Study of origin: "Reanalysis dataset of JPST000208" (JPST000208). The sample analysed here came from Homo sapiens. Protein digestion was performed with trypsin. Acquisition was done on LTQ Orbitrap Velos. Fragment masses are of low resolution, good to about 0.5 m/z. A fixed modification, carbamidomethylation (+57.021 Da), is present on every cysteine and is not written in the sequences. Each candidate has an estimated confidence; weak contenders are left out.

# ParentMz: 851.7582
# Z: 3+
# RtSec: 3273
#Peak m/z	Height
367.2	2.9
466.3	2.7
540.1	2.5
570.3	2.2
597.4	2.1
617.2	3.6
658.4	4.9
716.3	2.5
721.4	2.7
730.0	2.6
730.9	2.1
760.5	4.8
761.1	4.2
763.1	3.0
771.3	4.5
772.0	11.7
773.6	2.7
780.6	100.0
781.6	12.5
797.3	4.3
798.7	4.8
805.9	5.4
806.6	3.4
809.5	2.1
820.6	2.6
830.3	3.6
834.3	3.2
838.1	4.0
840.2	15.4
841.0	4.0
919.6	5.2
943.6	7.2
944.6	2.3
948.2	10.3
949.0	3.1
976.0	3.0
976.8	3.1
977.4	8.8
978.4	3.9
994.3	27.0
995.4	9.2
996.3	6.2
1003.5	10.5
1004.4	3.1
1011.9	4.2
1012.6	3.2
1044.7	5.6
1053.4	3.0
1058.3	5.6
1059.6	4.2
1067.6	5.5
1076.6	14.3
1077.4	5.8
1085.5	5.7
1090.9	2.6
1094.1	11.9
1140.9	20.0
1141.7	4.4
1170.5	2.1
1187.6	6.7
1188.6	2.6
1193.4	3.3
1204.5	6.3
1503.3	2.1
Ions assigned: 367.2 y3, 466.3 y4, 658.4 y11^2, 780.6 y13^2, 805.9 b13^2, 830.3 y7, 838.1 y14^2, 943.6 y8, 944.6 y8 M+1, 948.2 y16^2, 977.4 b8-NH3, 978.4 b8-NH3 M+1, 994.3 b8, 995.4 b8 M+1, 1011.9 y17^2, 1044.7 b17^2, 1076.6 y18^2, 1094.1 b18^2, 1140.9 y19^2, 1187.6 y10, 1188.6 y10 M+1
ID: CLKEQGYDPFKEDLNHLVGYK
Est. probability: 0.99
Runners-up: none close
Chemical formula: C115H173N29O35S; Monoisotopic mass: 2552.2370 Da; Bonds covered: 12 of 20; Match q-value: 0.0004; Protein match: Nucleotide triphosphate diphosphatase NUDT15 (NUDT15, Q9NV35); Measured neutral mass: 2552.253 Da; Order taken from the database: C1-L2, G6-Y7, P9-F10, E12-D13, N15-L17, G19-K21